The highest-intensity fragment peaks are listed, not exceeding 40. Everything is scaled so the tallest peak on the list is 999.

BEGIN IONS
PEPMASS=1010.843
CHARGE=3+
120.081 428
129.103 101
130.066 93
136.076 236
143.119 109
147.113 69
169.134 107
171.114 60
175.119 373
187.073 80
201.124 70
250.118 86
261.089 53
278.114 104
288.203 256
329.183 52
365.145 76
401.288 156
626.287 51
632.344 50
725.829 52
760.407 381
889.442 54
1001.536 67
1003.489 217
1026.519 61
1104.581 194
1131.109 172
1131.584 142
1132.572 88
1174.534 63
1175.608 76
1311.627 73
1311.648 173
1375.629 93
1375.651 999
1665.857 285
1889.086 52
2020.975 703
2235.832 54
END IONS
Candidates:
#1 GLLNTSALTTLILDDNPM[Oxidation]QNEGC[Carbamidomethyl]AAILR - 90%
Mods: oxidation on M18 and carbamidomethylation on C23 | Formula: C127H216N36O45S2 | Theoretical neutral mass: 3029.5162 Da | Intensity explained: 43% | Protein match: Leucine-rich repeat protein (LRRP) (Tb11.46.0011, Q386W3) | Stretches of unproven order: G1-L2, L3-N16, P17-Q19, G22-A25
Assignments:
143.119	a2
171.114	b2
175.119	y1
288.203	y2
329.183	internal-LNT
401.288	y3
760.407	y7
889.442	y8
1003.489	y9
1311.648	y12-CH4SO
1375.651	y12

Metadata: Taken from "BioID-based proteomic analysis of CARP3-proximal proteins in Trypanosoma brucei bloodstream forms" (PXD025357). Sample: Trypanosoma brucei. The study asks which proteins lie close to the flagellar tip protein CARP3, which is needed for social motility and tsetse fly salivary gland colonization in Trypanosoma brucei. Sample details: material: cells; time: bloodstream form. The digesting enzyme was trypsin. Mass spectrometer used: Q Exactive. Multiply charged fragments may be listed at their singly charged m/z, since the data were charge-deconvoluted.